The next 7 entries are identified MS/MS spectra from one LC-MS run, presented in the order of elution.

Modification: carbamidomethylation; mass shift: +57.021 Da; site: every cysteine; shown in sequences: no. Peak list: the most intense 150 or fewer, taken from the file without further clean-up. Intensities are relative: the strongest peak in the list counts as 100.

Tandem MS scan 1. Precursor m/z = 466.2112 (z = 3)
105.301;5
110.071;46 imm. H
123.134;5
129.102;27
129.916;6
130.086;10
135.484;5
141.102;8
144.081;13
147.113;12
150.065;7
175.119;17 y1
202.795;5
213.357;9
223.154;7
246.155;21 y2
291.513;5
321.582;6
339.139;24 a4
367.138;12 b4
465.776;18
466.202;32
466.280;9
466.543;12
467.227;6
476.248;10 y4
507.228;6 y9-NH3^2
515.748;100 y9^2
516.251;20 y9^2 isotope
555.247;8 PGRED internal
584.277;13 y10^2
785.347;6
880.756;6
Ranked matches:
1) GGDHPGREDTEAR: 90%
Modified residues: none
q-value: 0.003
Organism: Mus musculus

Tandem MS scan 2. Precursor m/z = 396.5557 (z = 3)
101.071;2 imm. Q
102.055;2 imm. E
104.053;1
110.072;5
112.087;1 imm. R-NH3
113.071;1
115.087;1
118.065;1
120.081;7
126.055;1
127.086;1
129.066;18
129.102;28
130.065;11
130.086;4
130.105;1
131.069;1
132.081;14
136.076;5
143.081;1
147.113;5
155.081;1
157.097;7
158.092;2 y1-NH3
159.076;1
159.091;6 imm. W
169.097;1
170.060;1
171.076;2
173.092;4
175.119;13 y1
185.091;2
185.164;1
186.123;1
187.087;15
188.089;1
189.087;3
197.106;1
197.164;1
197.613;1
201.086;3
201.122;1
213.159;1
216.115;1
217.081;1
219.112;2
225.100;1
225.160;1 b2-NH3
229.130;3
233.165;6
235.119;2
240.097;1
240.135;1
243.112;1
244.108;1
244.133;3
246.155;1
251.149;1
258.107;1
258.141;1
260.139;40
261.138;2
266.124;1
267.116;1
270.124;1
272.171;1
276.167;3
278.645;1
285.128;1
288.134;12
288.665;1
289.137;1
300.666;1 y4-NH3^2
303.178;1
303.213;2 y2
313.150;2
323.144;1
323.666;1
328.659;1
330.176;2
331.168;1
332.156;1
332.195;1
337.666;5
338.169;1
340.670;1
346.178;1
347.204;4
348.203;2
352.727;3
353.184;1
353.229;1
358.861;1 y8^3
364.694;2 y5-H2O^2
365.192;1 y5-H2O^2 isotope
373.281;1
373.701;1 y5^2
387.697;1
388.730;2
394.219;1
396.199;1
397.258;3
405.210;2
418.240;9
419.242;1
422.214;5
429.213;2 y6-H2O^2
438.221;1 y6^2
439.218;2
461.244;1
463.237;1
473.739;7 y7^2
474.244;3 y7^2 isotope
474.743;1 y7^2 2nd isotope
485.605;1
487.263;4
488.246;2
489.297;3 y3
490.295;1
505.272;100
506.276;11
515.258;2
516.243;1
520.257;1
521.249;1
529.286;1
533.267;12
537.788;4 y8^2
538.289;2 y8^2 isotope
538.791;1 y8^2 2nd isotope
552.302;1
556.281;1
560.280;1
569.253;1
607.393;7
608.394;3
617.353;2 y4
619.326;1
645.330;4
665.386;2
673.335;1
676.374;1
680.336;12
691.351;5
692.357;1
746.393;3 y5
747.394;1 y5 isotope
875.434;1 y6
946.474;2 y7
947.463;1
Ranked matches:
1) LKAEEQWKR: 90%
Modified residues: none
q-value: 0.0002
Organism: Mus musculus
Likely co-fragmented peptide: TWSATAR (2+, m/z 396.70): y2 246.155, b2 288.134, y3 347.204, y4 418.240, y5 505.272, y6 691.351

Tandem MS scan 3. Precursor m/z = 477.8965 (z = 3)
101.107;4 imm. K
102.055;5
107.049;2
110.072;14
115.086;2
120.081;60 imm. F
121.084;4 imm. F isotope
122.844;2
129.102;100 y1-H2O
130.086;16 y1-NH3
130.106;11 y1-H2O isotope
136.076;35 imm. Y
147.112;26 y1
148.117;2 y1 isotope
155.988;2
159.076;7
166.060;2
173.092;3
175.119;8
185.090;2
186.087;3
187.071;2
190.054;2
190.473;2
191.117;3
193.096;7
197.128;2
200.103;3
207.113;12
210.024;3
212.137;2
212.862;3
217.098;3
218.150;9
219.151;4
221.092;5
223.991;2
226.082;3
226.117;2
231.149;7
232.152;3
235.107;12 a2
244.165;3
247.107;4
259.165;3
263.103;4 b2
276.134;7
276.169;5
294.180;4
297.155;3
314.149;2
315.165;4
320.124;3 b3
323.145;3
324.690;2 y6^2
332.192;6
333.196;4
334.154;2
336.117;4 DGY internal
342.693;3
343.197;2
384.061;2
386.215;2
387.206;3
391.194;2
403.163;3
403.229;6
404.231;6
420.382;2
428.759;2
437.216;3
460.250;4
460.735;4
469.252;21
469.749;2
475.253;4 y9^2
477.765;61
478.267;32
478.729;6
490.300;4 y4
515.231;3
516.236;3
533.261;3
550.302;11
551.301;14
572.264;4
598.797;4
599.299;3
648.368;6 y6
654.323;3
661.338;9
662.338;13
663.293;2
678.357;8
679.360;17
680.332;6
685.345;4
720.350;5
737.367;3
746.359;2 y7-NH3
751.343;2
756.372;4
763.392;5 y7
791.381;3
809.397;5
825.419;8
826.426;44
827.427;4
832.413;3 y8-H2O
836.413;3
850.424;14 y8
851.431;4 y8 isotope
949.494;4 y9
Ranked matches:
1) FDGYVSDSATNKK: 99%
Modified residues: none
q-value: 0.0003
Organism: Mus musculus
Likely co-fragmented peptide: KFQFANAK (2+, m/z 477.26): y2 218.150, b2 276.169, y3 332.192, y4 403.229, b3 404.231, y5 550.302, b4 551.301, y6 678.357

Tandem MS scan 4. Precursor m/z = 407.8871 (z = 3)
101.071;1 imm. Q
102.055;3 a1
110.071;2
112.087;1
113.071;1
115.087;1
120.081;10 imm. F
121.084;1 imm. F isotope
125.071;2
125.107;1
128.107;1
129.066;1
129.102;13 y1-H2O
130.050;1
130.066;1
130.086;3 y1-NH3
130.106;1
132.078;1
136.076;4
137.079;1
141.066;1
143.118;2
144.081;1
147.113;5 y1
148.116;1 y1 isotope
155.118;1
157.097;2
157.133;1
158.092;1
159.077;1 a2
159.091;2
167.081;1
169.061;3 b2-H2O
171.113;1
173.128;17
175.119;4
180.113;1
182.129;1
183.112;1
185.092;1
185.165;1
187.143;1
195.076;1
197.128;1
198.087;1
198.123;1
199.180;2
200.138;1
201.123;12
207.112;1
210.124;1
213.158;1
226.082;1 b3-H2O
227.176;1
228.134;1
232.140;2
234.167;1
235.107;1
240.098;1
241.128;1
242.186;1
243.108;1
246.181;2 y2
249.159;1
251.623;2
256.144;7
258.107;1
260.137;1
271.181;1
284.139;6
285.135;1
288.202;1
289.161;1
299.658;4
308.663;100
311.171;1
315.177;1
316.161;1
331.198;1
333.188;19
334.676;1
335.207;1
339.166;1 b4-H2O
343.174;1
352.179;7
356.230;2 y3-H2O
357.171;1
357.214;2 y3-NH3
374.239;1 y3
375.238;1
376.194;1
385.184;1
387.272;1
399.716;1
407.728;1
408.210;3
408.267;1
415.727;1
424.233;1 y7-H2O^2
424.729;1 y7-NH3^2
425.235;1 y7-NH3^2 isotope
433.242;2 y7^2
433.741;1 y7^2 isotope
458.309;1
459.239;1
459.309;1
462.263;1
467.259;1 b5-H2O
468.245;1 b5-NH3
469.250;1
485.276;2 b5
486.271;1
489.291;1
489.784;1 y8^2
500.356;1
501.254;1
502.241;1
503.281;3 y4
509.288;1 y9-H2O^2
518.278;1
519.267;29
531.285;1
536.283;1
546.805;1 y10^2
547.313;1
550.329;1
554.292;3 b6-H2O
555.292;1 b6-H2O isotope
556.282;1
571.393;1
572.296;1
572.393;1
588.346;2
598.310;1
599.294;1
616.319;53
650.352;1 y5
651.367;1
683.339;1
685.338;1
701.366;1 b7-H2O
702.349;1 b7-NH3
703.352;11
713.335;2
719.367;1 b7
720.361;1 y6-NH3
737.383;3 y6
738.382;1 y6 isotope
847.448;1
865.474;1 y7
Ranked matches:
1) EGGLKSFEQVK: 90%
Modified residues: none
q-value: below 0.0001
Organism: Mus musculus

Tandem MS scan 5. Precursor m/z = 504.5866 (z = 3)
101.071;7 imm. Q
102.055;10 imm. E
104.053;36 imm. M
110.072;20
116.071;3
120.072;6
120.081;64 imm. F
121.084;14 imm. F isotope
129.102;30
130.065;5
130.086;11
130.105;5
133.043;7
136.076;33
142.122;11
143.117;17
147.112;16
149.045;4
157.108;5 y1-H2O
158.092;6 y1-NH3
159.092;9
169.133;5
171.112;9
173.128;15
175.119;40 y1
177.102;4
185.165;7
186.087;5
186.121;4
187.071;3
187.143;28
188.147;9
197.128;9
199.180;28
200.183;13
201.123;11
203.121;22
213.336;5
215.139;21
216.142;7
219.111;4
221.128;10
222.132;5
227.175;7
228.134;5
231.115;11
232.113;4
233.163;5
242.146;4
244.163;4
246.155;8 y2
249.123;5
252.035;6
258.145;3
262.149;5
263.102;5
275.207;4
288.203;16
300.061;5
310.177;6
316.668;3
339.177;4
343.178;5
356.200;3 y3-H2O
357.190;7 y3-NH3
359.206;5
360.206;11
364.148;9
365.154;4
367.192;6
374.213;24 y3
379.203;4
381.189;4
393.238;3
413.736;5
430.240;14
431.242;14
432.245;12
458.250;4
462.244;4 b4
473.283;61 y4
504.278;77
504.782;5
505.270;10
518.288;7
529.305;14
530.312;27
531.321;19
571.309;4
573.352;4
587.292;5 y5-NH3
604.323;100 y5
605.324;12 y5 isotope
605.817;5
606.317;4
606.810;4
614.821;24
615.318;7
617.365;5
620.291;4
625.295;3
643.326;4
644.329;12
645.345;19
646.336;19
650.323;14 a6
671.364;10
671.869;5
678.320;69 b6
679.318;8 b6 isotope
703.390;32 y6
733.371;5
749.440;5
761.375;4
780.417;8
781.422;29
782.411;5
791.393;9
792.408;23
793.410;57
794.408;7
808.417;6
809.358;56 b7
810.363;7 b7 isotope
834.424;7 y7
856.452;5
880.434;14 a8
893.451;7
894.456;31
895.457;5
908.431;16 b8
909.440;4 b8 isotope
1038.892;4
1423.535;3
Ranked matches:
1) GRFTSEMVMVQAR: 99%
Modified residues: none
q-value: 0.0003
Organism: Mus musculus

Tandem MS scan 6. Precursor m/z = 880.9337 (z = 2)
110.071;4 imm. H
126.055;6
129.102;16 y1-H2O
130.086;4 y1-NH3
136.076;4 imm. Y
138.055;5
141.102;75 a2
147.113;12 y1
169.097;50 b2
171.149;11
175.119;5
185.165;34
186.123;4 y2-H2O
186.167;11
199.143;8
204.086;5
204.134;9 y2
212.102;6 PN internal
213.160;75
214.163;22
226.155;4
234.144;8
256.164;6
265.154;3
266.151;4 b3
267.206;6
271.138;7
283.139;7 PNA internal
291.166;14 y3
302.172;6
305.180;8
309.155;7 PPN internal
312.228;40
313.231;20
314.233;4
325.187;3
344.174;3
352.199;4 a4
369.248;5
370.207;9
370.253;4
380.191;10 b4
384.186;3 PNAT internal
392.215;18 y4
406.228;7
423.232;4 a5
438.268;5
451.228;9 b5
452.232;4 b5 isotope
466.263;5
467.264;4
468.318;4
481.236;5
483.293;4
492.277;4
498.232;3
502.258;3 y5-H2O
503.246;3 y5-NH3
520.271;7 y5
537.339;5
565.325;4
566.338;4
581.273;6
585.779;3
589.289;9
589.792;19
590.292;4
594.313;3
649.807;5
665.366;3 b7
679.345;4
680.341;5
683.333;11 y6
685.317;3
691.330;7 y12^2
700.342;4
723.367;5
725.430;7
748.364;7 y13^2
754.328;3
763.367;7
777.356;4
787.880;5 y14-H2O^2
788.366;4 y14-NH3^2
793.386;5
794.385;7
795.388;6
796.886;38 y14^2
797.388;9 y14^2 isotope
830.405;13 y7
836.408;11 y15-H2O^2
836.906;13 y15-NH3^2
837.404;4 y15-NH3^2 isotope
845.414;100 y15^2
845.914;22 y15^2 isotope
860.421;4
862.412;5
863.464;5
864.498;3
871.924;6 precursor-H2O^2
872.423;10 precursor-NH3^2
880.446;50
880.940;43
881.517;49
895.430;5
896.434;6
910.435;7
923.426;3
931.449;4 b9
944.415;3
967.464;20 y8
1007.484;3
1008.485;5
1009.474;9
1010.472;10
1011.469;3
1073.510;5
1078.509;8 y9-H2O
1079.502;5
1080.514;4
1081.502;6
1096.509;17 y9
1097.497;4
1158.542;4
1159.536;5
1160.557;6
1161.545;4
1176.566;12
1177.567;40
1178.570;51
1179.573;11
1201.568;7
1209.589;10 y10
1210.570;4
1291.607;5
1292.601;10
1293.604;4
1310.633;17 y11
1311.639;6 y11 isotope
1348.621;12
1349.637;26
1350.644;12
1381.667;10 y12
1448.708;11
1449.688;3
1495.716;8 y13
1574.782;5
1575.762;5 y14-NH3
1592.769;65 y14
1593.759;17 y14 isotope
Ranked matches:
1) APPNATLEHFYQTSGK: 99%
Modified residues: none
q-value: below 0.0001
Organism: Mus musculus

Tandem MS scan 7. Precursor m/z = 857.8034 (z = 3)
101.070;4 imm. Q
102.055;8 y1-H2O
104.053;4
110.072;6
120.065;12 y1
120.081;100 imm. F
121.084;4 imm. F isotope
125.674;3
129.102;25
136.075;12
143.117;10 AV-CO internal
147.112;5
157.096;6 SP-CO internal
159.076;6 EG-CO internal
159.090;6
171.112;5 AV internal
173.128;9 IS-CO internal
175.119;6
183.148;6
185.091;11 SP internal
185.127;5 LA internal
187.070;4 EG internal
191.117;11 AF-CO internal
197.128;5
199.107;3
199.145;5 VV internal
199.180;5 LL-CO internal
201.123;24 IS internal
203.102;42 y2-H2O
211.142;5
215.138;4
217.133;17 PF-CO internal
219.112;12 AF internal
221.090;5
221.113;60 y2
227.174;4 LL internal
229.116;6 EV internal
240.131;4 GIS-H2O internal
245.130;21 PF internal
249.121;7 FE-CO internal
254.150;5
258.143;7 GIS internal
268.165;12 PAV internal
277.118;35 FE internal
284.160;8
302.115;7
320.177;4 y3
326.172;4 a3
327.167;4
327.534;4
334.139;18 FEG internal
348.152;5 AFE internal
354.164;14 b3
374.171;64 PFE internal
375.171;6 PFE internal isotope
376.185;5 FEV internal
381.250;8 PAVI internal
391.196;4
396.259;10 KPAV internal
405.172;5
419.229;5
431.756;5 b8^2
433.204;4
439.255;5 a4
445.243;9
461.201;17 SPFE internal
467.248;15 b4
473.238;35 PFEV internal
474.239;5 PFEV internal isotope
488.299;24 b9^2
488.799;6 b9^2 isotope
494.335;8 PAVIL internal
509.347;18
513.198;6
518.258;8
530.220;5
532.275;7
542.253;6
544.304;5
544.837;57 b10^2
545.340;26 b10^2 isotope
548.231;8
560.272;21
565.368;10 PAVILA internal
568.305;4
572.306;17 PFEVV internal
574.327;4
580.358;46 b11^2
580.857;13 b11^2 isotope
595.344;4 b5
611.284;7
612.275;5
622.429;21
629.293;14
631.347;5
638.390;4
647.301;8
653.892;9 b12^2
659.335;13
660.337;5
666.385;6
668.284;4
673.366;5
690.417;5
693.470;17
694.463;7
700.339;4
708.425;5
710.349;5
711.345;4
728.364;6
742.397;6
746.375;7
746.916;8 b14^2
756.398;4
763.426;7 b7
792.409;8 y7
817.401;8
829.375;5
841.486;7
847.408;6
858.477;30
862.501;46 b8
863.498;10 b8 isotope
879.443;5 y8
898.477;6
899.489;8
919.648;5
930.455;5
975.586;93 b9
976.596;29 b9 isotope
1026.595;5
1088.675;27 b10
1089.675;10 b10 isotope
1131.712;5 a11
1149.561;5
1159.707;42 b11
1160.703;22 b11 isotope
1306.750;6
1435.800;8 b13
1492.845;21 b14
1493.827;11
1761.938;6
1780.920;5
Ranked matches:
1) [Gln->pyro-Glu]-QELLKPAVILAFEGISSPFEVVTT: 99%
Modified residues: cyclisation to pyroglutamate on the N-terminus
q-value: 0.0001
Organism: Mus musculus

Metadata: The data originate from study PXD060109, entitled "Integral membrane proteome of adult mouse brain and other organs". Source species: Mus musculus. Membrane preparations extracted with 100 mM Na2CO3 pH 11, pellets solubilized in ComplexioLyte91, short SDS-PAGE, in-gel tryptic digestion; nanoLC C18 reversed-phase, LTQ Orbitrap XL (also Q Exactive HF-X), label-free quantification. The sample: genotype: wild type; material: intestine; extract: integral membrane fraction (carbonate-extracted); time: adult. The enzyme used for digestion was trypsin.